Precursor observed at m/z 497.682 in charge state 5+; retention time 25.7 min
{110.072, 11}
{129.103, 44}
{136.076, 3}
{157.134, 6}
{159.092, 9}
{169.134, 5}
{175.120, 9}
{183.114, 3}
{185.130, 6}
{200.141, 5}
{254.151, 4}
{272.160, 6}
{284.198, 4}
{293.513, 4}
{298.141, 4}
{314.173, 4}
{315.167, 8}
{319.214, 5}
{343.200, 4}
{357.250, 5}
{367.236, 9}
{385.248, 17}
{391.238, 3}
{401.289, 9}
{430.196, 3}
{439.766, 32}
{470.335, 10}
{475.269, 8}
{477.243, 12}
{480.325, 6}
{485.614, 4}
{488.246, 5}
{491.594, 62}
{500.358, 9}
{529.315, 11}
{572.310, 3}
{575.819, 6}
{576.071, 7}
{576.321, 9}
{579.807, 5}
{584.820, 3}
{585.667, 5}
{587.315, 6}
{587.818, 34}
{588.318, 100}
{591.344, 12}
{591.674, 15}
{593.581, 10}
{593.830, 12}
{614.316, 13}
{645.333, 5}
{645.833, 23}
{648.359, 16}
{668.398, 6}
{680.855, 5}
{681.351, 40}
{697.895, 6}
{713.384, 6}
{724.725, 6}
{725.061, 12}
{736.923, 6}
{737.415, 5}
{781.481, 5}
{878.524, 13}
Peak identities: 175.120 = y1 +R, 401.289 = y3 +LI, 500.358 = y4 +V, 319.214 = y5++ +H, 781.481 = y7 +GS, 391.238 = y7++, 878.524 = y8 +P, 439.766 = y8++, 293.513 = y8+++, 668.398 = y12++, 736.923 = y13++ +H, 529.315 = y14+++ +L, 591.344 = y15+++ +W, 724.725 = y19+++, 185.130 = b2 +LA, 614.316 = b6, 713.384 = b7 +V, 157.134 = a2, 315.167 = int KGE, 430.196 = int KGED, 110.072 = immonium H, 159.092 = immonium W, 591.674 = y15+++ 13C, 725.061 = y19+++ 13C
Peptide call: LAKGEDVWLHTKDIPGSHVLIR
Match probability: 0.99
PTMs: none
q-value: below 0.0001
Neutral mass: 2483.374 Da
Residues the ladder does not order: L1-A2, G4-D6, T11-I14, G16-S17

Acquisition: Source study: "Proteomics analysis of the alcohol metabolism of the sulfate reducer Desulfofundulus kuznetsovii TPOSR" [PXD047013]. In terms of species, the sample is from Desulfofundulus sp. TPOSR. The sample: strain: TPOSR (DSM 110707); genome: GCF_011393055.1; material: cells; treatment: lactate (20 mM) as electron donor; time: mid-exponential phase. The sample was digested using trypsin. MS instrument: Orbitrap Exploris 480 | fragmentation: HCD.